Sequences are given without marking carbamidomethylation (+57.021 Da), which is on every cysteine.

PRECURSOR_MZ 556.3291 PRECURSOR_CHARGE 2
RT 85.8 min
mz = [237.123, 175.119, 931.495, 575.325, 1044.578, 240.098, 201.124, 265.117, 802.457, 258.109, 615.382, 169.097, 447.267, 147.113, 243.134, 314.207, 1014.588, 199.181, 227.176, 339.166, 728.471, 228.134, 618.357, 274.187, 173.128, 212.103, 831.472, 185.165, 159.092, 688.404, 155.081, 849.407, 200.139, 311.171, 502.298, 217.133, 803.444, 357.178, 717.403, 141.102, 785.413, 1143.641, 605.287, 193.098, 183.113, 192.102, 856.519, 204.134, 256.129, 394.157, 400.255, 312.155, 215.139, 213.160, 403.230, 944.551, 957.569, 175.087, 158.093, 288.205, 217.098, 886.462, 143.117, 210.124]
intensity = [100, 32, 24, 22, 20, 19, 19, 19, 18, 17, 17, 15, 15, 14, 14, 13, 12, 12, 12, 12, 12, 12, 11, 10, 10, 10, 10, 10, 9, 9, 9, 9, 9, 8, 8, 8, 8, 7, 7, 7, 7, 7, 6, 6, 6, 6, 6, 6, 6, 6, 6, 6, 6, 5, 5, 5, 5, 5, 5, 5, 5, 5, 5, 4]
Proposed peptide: PGTQLLVEVR
Conf.: high
Chemical formula: C49H86N14O15
Mass error: +3.5 ppm
Bonds covered: 9 of 9
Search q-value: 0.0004
Source protein: Aminomethyltransferase (Amt, Q5XI85)
Position in protein: 372-381
Species: Rattus norvegicus
Neutral mass: 1110.644 Da
Stretches of unproven order: none
Marked peaks:
175.119	y1
615.382	y5
1014.588	y9
728.471	y6
228.134	a3
274.187	y2
155.081	b2
502.298	y4
856.519	y7
256.129	b3
403.230	y3
957.569	y8
158.093	y1-NH3

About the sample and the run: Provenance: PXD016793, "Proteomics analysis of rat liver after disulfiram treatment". Derived from Rattus norvegicus. Sample details: strain: Sprague-Dawley; material: liver; treatment: none (standard diet alone); dose: 0 mg/kg body weight; medium: standard diet; time: 12 weeks. Protease for the digest: trypsin. These are HCD spectra acquired on Q Exactive.